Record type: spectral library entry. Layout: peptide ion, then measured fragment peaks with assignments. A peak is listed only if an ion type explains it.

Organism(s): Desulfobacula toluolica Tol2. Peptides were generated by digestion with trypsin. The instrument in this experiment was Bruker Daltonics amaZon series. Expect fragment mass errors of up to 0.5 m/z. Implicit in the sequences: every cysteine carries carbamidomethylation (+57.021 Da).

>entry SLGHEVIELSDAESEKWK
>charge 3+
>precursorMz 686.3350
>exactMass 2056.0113
333.0 [14] <y2> / 339.2 [9] <y5++> / 461.2 [11] <y3> / 489.8 [5] <b9++> / 524.2 [12] <b5> / 540.4 [27] <y9++> / 581.7 [6] <b11-H2O++> / 596.7 [11] <y10++>
600.9 [22] <y15+++> / 617.3 [8] <b12-H2O++> / 619.8 [78] <y16+++> / 677.3 [13] <y5> / 680.5 [58] <p-H2O+++> / 717.7 [21] <y12++> / 767.6 [23] <y13++> / 832.4 [30] <y14++>
847.4 [6] <b8-H2O> / 865.5 [7] <b8> / 877.6 [36] <y7> / 928.7 [100] <y16++> / 956.1 [13] <b17++>
Match confidence: confident, 99%

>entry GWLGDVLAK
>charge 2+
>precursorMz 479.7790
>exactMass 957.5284
147.0 [2] <y1> / 215.9 [17] <y4++ or a2> / 217.9 [7] <y2> / 225.9 [5] <b2-H2O> / 243.9 [88] <b2> / 331.1 [3] <y3> / 357.0 [80] <b3> / 414.1 [3] <b4>
430.3 [2] <y4> / 529.2 [3] <b5> / 530.3 [1] <b5 isotope> / 545.3 [7] <y5> / 602.3 [100] <y6> / 715.4 [99] <y7> / 741.3 [12] <b7> / 812.3 [6] <b8>
Match confidence: confident, 99%

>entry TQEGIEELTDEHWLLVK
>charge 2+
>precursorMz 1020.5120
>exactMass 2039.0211
359.3 [16] <y3 or b3> / 472.4 [22] <y4> / 658.4 [28] <b6 or y5> / 769.5 [9] <b7-H2O> / 787.3 [5] <b7> / 795.5 [27] <y6> / 882.4 [30] <b8-H2O> / 896.9 [7] <y15-H2O++>
897.9 [21] <b15++> / 906.5 [31] <y15++> / 924.5 [54] <y7> / 947.5 [29] <b16++> / 1039.6 [20] <y8> / 1040.7 [8] <y8 isotope> / 1116.5 [40] <b10> / 1140.7 [64] <y9>
1245.6 [5] <b11> / 1253.8 [41] <y10> / 1382.7 [45] <y11 or b12> / 1511.9 [28] <y12> / 1568.7 [7] <b13> / 1569.7 [7] <b13 isotope> / 1681.9 [100] <y14> / 1795.0 [31] <b15>
Match confidence: confident, 99%

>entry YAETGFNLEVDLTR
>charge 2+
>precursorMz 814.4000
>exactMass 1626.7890
364.0 [24] <b3> / 389.2 [24] <y3> / 504.3 [48] <y4> / 603.3 [77] <y5> / 651.3 [37] <b6-H2O> / 732.4 [51] <y6> / 805.8 [100] <p-H2O++> / 806.3 [49] <p-NH3++>
896.4 [37] <b8> / 959.5 [57] <y8> / 1007.4 [29] <b9-H2O> / 1025.4 [30] <b9> / 1107.4 [29] <b10-NH3> / 1163.5 [43] <y10> / 1393.6 [29] <y12>
Match confidence: confident, 99%